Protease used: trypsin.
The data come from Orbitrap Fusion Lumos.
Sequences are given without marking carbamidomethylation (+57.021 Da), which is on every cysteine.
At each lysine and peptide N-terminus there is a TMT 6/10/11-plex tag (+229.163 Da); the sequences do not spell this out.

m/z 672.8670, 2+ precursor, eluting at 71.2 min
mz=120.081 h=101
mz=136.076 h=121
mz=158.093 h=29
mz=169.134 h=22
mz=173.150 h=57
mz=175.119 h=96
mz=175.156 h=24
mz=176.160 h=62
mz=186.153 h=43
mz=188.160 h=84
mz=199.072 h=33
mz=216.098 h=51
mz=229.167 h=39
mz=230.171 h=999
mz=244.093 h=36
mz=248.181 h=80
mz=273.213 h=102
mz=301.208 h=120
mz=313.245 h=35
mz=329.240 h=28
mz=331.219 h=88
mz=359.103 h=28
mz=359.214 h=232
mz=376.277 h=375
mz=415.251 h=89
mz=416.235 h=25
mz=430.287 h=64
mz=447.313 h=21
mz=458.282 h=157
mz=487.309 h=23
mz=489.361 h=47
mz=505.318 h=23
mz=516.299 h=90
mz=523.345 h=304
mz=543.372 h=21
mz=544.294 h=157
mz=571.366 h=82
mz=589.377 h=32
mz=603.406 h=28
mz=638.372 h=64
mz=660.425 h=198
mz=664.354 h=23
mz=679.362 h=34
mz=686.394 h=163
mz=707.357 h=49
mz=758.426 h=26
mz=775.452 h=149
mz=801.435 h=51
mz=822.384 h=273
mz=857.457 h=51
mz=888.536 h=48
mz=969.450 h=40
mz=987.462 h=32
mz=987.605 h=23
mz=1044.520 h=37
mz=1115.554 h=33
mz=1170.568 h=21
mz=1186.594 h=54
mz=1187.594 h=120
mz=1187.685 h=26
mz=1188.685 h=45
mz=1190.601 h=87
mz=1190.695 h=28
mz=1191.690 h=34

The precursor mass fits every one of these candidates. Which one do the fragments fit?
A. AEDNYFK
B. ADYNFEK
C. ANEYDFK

C, namely ANEYDFK.

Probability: 99%
Labelled peaks: 120.081 is imm. F, 136.076 is imm. Y, 230.171 is whole tag, 273.213 is a1, 301.208 is b1, 376.277 is y1, 415.251 is b2, 516.299 is a3, 523.345 is y2, 544.294 is b3, 638.372 is y3, 664.354 is p-NH3^2, 679.362 is a4, 707.357 is b4, 801.435 is y4, 822.384 is b5, 969.450 is b6, 1044.520 is y6